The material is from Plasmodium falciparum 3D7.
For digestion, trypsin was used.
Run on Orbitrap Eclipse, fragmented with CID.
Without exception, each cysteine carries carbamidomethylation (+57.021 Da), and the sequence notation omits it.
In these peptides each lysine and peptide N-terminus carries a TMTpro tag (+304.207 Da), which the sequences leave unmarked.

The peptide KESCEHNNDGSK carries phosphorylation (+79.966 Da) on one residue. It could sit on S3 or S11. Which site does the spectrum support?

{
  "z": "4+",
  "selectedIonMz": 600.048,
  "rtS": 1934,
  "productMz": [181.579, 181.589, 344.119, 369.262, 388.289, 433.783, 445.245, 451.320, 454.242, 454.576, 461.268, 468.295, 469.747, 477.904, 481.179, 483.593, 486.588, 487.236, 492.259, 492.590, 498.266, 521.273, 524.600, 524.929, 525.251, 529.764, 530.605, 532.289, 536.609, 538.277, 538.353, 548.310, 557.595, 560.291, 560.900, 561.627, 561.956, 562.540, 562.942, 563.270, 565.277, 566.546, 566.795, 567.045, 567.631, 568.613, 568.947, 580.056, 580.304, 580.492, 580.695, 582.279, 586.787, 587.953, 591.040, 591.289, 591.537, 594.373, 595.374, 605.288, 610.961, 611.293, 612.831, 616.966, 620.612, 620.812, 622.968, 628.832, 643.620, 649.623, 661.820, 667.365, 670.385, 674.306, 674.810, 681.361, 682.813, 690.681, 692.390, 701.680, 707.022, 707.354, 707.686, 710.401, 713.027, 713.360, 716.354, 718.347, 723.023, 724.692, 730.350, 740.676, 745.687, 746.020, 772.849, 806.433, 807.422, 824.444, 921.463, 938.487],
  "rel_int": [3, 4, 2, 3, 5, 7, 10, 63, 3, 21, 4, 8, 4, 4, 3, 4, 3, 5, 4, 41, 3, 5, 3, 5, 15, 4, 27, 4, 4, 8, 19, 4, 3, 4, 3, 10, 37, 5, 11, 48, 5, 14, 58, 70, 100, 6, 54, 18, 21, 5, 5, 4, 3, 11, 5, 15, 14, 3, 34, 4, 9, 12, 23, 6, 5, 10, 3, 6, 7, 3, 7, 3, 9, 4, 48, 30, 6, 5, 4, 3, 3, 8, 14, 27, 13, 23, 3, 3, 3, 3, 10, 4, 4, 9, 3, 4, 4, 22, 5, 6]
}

Ion evidence (y3 at 595.374, y4 at 710.401 and y5 at 824.444) fits S3, not S11. The peptide is KES(ph)CEHNNDGSK, with the modification on S3.

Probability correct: 0.99
Interpreted peaks: {"344.119": "internal-NND", "369.262": "b1²⁺", "433.783": "b2²⁺", "451.320": "y1", "468.295": "b3-H3PO4²⁺", "469.747": "y6²⁺", "481.179": "internal-HNND", "487.236": "b6³⁺", "525.251": "b7³⁺", "529.764": "y7-NH3²⁺", "538.277": "y7²⁺", "538.353": "y2", "548.310": "b4-H3PO4²⁺", "595.374": "y3", "612.831": "b5-H3PO4²⁺", "620.612": "b10³⁺", "649.623": "b11³⁺", "661.820": "b5²⁺", "674.306": "y9-NH3²⁺", "681.361": "b6-H3PO4²⁺", "682.813": "y9²⁺", "692.390": "y4-H2O", "710.401": "y4", "730.350": "b6²⁺", "806.433": "y5-H2O", "807.422": "y5-NH3", "824.444": "y5", "921.463": "y6-NH3", "938.487": "y6"}